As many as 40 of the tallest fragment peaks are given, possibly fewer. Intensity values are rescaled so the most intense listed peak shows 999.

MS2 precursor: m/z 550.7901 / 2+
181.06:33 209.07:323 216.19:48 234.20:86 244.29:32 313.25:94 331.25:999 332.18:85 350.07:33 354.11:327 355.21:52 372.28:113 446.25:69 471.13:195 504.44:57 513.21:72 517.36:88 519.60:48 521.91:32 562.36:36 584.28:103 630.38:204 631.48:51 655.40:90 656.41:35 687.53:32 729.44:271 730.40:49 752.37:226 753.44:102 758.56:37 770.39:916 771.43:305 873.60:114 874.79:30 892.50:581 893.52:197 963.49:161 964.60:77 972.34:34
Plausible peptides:
  HAYVLADPSK (99%)
Molecular formula: C50H77N13O15
Monoisotopic mass: 1099.5662 Da
Mass error: -0.5 ppm
Share of listed intensity explained: 89%
Backbone bonds with an ion: 8 of 9
Source protein: Uncharacterized HTH-type transcriptional regulator FruR (fruR, O31713)
Position in protein: 201-210
Neutral mass: 1099.566 Da
Order not shown by the fragments: S9-K10
Annotation: y(3) 331.25, b(7) 770.39, y(8) 892.50, b(3)-H2O 354.11, b(2) 209.07, b(7) M+1 771.43, y(7) 729.44, b(7)-H2O 752.37, y(6) 630.38, y(8) M+1 893.52, b(4) 471.13, y(9) 963.49, b(3) 372.28, b(5) 584.28, b(7)-H2O M+1 753.44, y(3)-H2O 313.25, b(6) 655.40, y(5) 517.36, y(2) 234.20, y(9) M+1 964.60, y(4) 446.25, y(6) M+1 631.48, y(7) M+1 730.40, y(2)-H2O 216.19, b(6) M+1 656.41, a(2) 181.06

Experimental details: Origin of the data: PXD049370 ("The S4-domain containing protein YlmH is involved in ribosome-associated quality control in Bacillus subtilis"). Sample origin: Bacillus subtilis subsp. subtilis str. 168. Recorded for this sample: strain: 168; material: cells; medium: LB; extract: anti-FLAG affinity pull-down, in-gel tryptic digest. Digestion of the proteins employed trypsin. Mass spectrometer: Q Exactive Plus. The fragment scans are low resolution (about ±0.5 m/z).